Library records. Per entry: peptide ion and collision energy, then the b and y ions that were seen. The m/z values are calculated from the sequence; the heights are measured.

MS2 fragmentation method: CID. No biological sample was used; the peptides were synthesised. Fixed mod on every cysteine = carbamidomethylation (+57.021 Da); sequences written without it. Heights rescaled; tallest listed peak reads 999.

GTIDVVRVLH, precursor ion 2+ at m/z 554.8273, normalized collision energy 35
(156.077 30) <y1> / (269.161 70) <y2> / (272.160 20) <b3> / (312.203 10) <y5++> / (361.737 90) <y6++> /
(368.229 40) <y3> / (371.216 50) <b7++> / (387.187 80) <b4> / (419.251 150) <y7++> / (420.751 30) <b8++> /
(475.793 400) <y8++> / (477.293 40) <b9++> / (486.256 90) <b5> / (524.330 260) <y4> / (526.317 80) <y9++> /
(585.324 20) <b6> / (623.399 370) <y5> / (722.467 200) <y6> / (741.425 120) <b7> / (837.494 290) <y7> /
(840.494 190) <b8> / (950.578 50) <y8> / (953.578 999) <b9>

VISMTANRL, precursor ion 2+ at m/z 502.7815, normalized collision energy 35
(213.160 280) <b2> / (288.203 30) <y2> / (300.192 70) <b3> / (353.189 20) <y6++> / (396.705 50) <y7++> /
(402.246 110) <y3> / (431.232 30) <b4> / (437.234 340) <b8++> / (453.247 20) <y8++> / (473.283 200) <y4> /
(532.280 60) <b5> / (574.331 240) <y5> / (603.317 30) <b6> / (705.371 100) <y6> / (792.403 999) <y7> /
(873.461 40) <b8>

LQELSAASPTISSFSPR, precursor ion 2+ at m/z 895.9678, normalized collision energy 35
(272.172 20) <y2> / (359.204 70) <y3> / (371.193 70) <b3> / (484.277 50) <b4> / (506.272 30) <y4> /
(571.309 50) <b5> / (593.304 90) <y5> / (642.346 80) <b6> / (654.333 20) <y13++> / (680.336 270) <y6> /
(713.383 150) <b7> / (775.396 40) <y15++> / (793.420 40) <y7> / (800.415 240) <b8> / (839.426 10) <y16++> /
(991.521 999) <y9> / (998.515 20) <b10> / (1078.553 829) <y10> / (1111.599 130) <b11> / (1149.590 460) <y11> /
(1198.631 40) <b12> / (1220.627 220) <y12> / (1285.663 10) <b13> / (1307.659 260) <y13> / (1420.743 60) <y14> /
(1432.732 60) <b14> / (1519.764 60) <b15> / (1549.786 60) <y15>

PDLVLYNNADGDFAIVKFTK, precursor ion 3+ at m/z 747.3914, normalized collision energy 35
(213.087 20) <b2> / (326.171 150) <b3> / (395.229 30) <y3> / (403.760 10) <y7++> / (425.239 100) <b4> /
(477.295 50) <y8++> / (523.324 30) <y4> / (538.324 90) <b5> / (563.319 60) <y10++> / (620.832 10) <y11++> /
(622.392 50) <y5> / (656.351 30) <y12++> / (701.387 60) <b6> / (713.372 60) <y13++> / (735.476 50) <y6> /
(770.394 200) <y14++> / (806.513 40) <y7> / (815.430 10) <b7> / (851.925 679) <y15++> / (908.467 999) <y16++> /
(953.582 50) <y8> / (958.002 360) <y17++> / (1014.544 280) <y18++> / (1072.057 100) <y19++> / (1115.537 20) <b10> /
(1125.630 40) <y10> / (1240.657 20) <y11> / (1287.585 30) <b12>

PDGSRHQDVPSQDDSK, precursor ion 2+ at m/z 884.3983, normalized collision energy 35
(349.172 60) <y3> / (438.209 20) <y8++> / (464.199 30) <y4> / (513.242 10) <b5> / (650.300 40) <b6> /
(652.803 20) <b12++> / (679.289 50) <y6> / (706.332 10) <y12++> / (710.316 90) <b13++> / (749.848 20) <y13++> /
(767.829 609) <b14++> / (776.342 779) <y7> / (778.359 999) <b7> / (811.346 70) <b15++> / (835.872 10) <y15++> /
(875.411 919) <y8> / (893.386 470) <b8> / (990.437 70) <y9> / (992.454 679) <b9> / (1089.507 20) <b10> /
(1255.555 60) <y11> / (1304.598 30) <b12> / (1419.625 120) <b13> / (1534.652 80) <b14>

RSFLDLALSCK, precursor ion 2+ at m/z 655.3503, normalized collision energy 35
(244.140 20) <b2> / (307.143 250) <y2> / (366.706 10) <b6++> / (394.175 390) <y3> / (402.224 60) <b7++> /
(458.766 40) <b8++> / (502.282 50) <b9++> / (504.293 80) <b4> / (507.260 210) <y4> / (578.297 140) <y5> /
(619.320 999) <b5> / (691.381 729) <y6> / (732.404 220) <b6> / (803.441 539) <b7> / (806.408 70) <y7> /
(916.525 799) <b8> / (919.492 30) <y8> / (1003.557 390) <b9> / (1066.560 20) <y9> / (1153.592 60) <y10> /
(1163.588 180) <b10>

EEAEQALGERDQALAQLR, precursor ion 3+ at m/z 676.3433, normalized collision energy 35
(400.243 10) <y7++> / (416.262 40) <y3> / (457.756 20) <y8++> / (459.172 10) <b4> / (487.299 120) <y4> /
(535.807 150) <y9++> / (587.231 20) <b5> / (600.383 180) <y5> / (614.776 20) <b11++> / (628.839 999) <y11++> /
(658.268 30) <b6> / (671.420 50) <y6> / (685.381 320) <y12++> / (714.323 30) <b13++> / (720.900 350) <y13++> /
(770.866 30) <b14++> / (771.352 50) <b7> / (784.929 260) <y14++> / (799.478 20) <y7> / (849.450 80) <y15++> /
(884.969 190) <y16++> / (914.505 30) <y8>

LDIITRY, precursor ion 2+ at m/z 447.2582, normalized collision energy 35
(182.081 230) <y1> / (229.118 519) <b2> / (333.203 230) <y5++> / (338.182 110) <y2> / (342.202 549) <b3> /
(356.721 130) <b6++> / (439.230 919) <y3> / (455.286 120) <b4> / (552.314 959) <y4> / (556.334 40) <b5> /
(665.398 999) <y5> / (712.435 390) <b6> / (780.425 100) <y6>

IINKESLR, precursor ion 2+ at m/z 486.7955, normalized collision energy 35
(175.119 40) <y1> / (227.175 140) <b2> / (288.203 10) <y2> / (316.690 20) <y5++> / (341.218 80) <b3> /
(373.711 759) <y6++> / (375.235 140) <y3> / (430.253 420) <y7++> / (469.313 110) <b4> / (504.278 400) <y4> /
(598.356 50) <b5> / (632.373 240) <y5> / (746.416 999) <y6> / (798.472 30) <b7> / (859.500 30) <y7>

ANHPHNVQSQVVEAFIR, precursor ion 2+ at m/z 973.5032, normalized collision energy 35
(323.146 95) <b3> / (435.271 71) <y3> / (506.309 214) <y4> / (557.258 71) <b5> / (635.351 166) <y5> /
(671.301 119) <b6> / (734.420 166) <y6> / (756.371 48) <b14++> / (763.907 262) <y13++> / (770.369 262) <b7> /
(812.434 999) <y14++> / (829.905 24) <b15++> / (833.488 143) <y7> / (880.963 309) <y15++> / (886.447 48) <b16++> /
(898.428 143) <b8> / (937.985 95) <y16++> / (961.547 119) <y8> / (1048.579 285) <y9> / (1113.518 71) <b10> /
(1176.637 547) <y10> / (1212.587 119) <b11> / (1275.706 309) <y11> / (1311.655 119) <b12> / (1389.749 428) <y12> /
(1440.698 119) <b13> / (1511.735 48) <b14> / (1526.807 190) <y13> / (1623.860 714) <y14> / (1771.887 71) <b16>

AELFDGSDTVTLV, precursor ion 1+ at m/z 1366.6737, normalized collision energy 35
(576.266 23) <b5> / (720.320 35) <b7> / (791.415 46) <y8> / (835.347 197) <b8> / (906.441 46) <y9> /
(936.395 151) <b9> / (1035.463 743) <b10> / (1053.510 35) <y10> / (1136.511 337) <b11> / (1166.594 35) <y11> /
(1249.595 999) <b12> / (1295.637 12) <y12>

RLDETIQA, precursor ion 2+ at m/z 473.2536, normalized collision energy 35
(218.114 250) <y2> / (331.198 20) <y3> / (364.701 519) <b6++> / (385.219 10) <b3> / (428.730 999) <b7++> /
(432.245 20) <y4> / (514.262 30) <b4> / (615.310 160) <b5> / (728.394 679) <b6> / (856.452 30) <b7>

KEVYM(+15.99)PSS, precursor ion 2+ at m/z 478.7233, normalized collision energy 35
(290.135 851) <y3> / (357.213 185) <b3> / (382.686 19) <b6++> / (426.202 703) <b7++> / (437.170 222) <y4> /
(520.277 222) <b4> / (600.233 148) <y5> / (667.312 999) <b5> / (699.302 37) <y6> / (851.397 185) <b7>